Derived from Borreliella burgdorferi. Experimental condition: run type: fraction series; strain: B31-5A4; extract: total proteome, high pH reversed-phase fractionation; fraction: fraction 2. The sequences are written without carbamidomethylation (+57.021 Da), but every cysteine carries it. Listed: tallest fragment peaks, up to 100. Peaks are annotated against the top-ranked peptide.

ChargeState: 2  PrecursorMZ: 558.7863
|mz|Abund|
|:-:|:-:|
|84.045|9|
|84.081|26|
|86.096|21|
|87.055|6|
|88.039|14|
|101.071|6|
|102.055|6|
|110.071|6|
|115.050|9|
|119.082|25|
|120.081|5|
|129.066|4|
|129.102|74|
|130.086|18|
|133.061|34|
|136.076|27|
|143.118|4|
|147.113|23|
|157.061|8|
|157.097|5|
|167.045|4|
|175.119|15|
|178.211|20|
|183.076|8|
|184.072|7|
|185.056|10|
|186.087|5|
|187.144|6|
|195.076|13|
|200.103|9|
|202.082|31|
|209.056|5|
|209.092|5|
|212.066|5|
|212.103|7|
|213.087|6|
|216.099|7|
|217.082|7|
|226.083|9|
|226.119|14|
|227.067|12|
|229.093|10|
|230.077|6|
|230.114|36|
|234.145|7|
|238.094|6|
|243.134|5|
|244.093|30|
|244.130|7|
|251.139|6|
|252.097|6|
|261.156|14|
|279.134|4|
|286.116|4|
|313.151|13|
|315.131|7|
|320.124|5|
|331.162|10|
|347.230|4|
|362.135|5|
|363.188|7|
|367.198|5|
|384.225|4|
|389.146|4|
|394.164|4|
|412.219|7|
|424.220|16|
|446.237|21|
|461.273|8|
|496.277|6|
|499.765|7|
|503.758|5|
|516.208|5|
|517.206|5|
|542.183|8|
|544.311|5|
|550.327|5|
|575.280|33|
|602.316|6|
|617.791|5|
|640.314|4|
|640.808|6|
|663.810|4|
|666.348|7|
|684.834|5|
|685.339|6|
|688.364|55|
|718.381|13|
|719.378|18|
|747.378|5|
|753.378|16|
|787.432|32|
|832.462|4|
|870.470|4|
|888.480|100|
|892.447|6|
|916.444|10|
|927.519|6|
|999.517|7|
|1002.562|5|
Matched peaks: 147.113: y(1), 234.145: y(2), 347.230: y(3), 461.273: y(4), 718.381: y(7), 888.480: y(9), 229.093: b(2), 286.116: b(3), 129.102: y(1)-H2O, 130.086: y(1)-NH3, 870.470: y(9)-H2O, 212.066: b(2)-NH3, 87.055: a(1), 84.081: imm K-NH3, 86.096: imm L/I
Shortlist:
1. NNGIN[+0.9840]AANLSK, 0.85
2. NNGINAAN[+0.9840]LSK, 0.10
The peaks do not settle the modification site.
Formula: C45H77N15O18
Monoisotopic mass: 1115.5571 Da
Precursor mass error: +0.8 ppm
Backbone bonds with an ion: 7 of 10
Residues the ladder does not order: N5-A7